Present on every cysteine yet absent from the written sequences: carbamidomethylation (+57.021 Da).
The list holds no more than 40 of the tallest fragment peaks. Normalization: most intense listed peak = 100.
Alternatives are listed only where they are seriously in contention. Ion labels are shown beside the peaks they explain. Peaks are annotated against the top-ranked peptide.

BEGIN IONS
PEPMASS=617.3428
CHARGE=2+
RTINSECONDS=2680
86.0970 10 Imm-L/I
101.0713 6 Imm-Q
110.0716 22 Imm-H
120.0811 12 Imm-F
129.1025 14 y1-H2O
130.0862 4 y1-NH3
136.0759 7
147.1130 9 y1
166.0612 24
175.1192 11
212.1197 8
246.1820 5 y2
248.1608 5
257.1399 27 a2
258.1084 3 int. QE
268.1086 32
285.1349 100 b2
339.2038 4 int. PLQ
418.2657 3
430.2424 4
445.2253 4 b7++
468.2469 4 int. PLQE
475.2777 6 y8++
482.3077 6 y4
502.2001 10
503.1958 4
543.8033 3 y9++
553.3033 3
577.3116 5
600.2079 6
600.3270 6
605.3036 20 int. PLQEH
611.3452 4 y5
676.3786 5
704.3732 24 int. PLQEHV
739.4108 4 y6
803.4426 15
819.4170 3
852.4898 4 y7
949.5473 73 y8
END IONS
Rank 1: FHPLQEHVVK
Conf.: 99%
Other candidates: n/a
PTMs: none
Chemical formula: C58H88N16O14
Monoisotopic mass: 1232.6666 Da
Protein match: Transcription elongation factor SPT6 (SUPT6H, Q7KZ85)
Position in protein: 942-951
Organism: Homo sapiens
Observed mass: 1232.671 Da
Residues the ladder does not order: none

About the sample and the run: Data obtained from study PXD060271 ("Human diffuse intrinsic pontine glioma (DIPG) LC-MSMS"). In terms of species, the sample is from Homo sapiens. Experimental condition: material: cells; extract: anti-Flag immunoprecipitation. The digesting enzyme was trypsin. Data were collected with HCD fragmentation on Q Exactive HF.